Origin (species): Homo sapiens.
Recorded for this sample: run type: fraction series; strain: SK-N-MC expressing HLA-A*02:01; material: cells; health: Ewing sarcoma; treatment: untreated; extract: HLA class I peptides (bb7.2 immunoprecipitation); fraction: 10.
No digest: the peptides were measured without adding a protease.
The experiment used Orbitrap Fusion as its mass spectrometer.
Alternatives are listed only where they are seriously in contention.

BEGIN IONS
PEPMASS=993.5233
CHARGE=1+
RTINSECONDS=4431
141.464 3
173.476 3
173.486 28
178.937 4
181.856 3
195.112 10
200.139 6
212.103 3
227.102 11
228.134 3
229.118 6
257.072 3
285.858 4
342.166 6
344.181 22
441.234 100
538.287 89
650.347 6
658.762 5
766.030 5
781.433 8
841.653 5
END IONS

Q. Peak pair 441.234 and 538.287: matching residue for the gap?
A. The step is 97.053; proline (P) has residue mass 97.053 and matches it.

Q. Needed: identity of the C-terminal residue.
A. That is valine (V).

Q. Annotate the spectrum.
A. 344.181 -> y3 +PEV, 441.234 -> y4 +P, 538.287 -> y5 +P, 228.134 -> b2 +NL, 650.347 -> b6, 229.118 -> y2-H2O, 200.139 -> a2, 195.112 -> internal-PP, 227.102 -> internal-PE

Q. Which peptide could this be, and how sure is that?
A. NLLDPPPEV
How sure: 0.98